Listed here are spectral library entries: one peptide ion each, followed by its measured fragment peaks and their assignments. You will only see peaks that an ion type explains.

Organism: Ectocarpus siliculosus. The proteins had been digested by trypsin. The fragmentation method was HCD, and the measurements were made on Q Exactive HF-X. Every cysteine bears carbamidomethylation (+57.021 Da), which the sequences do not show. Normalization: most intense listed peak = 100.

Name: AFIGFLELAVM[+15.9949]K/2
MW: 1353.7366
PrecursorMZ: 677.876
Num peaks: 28
102.056 9 immonium E
104.053 6 immonium M
120.081 100 immonium F
129.102 24 y1-H2O
130.087 9 y1-NH3
143.118 7 IG-CO internal
147.113 18 y1
157.134 6 LA-CO internal
171.113 10 IG internal
185.128 6 LA internal
191.118 56 a2
219.113 68 b2
233.164 10 FI-CO internal
261.160 8 FI internal
294.148 17 y2
318.182 12 FIG internal
389.217 10 b4
393.217 10 y3
464.258 12 y4
577.340 11 y5
631.351 8 b6-H2O
706.381 13 y6
755.466 9 y7-CH4SO
819.464 14 y7
959.553 21 y9-CH4SO
966.527 7 y8
1023.551 25 y9
1136.622 7 y10
How sure: 99%